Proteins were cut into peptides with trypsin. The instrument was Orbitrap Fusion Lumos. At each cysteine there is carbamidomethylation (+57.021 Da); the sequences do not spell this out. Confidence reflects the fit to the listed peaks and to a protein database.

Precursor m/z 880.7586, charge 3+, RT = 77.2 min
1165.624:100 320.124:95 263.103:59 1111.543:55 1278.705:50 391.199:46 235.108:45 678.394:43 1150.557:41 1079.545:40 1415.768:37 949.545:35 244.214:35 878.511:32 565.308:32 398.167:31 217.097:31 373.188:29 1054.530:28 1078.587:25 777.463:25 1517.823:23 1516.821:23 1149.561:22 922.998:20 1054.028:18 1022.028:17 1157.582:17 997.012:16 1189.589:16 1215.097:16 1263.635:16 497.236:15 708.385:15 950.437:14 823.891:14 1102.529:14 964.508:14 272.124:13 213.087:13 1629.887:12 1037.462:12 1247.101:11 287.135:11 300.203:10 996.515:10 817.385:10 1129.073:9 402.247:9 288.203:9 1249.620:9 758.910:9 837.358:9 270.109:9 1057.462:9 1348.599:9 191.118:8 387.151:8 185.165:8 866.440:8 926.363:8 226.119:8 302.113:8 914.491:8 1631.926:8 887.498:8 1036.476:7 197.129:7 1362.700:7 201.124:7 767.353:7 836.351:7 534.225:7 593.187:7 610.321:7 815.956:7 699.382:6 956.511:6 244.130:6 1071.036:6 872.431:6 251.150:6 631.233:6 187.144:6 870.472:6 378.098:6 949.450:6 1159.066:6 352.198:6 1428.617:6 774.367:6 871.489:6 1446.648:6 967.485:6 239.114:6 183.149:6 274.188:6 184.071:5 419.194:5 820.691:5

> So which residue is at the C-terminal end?
Arginine, symbol R.

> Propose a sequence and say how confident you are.
FDGVDDM[+15.9949]SQLTHLSEATVLYNLR
Confidence: very high

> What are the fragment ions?
201.12 is internal LS, 235.11 is a2+, 239.11 is internal TH, 251.15 is internal HL, 263.10 is b2+, 272.12 is internal DGV, 288.20 is y2+, 302.11 is b3-H2O+, 320.12 is b3+, 352.20 is internal LTH, 378.10 is internal DDM[+15.9949], 387.15 is internal DGVD, 391.20 is a4+, 402.25 is y3+, 419.19 is b4+, 534.23 is b5+, 565.31 is y4+, 631.23 is b6-H2O+, 678.39 is y5+, 699.38 is y12-H2O++, 708.39 is y12++, 758.91 is y13++, 777.46 is y6+, 837.36 is b15-H2O++, 870.47 is y15-H2O++, 878.51 is y7+, 914.49 is y16-NH3++, 923.00 is y16++, 949.55 is y8+, 996.52 is y17++, 997.01 is y17++ isotope, 1022.03 is y18-CH4SO++, 1054.03 is y18++, 1054.53 is y18++ isotope, 1078.59 is y9+, 1079.55 is y19-CH4SO++, 1102.53 is y19-H2O++, 1111.54 is y19++, 1157.58 is y21-CH4SO++, 1165.62 is y10+, 1189.59 is y21++, 1215.10 is y22-CH4SO++, 1247.10 is y22++, 1278.71 is y11+, 1415.77 is y12+, 1516.82 is y13+, 1517.82 is y13+ isotope, 1629.89 is y14+

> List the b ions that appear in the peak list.
b2, b3, b4 and b5.

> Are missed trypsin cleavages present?
The peptide contains none.